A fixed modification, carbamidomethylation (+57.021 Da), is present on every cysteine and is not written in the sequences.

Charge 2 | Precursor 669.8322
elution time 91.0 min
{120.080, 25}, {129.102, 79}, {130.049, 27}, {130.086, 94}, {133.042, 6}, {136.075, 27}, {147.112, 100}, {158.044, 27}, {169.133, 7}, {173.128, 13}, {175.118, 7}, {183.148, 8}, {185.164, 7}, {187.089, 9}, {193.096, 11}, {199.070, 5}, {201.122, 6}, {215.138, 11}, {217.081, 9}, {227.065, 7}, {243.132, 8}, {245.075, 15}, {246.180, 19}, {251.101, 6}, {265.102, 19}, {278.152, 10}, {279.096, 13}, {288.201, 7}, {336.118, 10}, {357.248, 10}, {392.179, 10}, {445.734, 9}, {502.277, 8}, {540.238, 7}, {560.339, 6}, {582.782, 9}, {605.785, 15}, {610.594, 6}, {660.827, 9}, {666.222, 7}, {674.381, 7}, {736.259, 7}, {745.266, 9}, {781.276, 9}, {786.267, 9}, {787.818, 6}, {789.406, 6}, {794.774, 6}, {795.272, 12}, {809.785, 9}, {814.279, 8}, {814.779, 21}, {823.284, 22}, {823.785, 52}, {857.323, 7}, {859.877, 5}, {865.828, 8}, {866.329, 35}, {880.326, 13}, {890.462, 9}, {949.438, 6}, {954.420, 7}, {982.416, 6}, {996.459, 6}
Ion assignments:
y1-18: 129.102
y1-17: 130.086
Imm-Y: 136.075
y1: 147.112
a2: 193.096
b3: 336.118
y3: 357.248
internal-YDL: 392.179
y8^2: 445.734
y9^2: 502.277
prec-18^2: 660.827
y8: 890.462
a9: 954.420
b9: 982.416
Best hit: GYDLPVDAIPIK and a calcium ion in place of two protons (+37.947 Da), position not fixed by the fragments [doubtful]

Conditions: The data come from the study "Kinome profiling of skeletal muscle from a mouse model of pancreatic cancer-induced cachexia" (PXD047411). Organism: Mus musculus. Sample details: strain: C57BL/6J; material: quadriceps muscle; extract: multiplexed kinase inhibitor bead enrichment. Digested with trypsin. Measured on Q Exactive HF (HCD).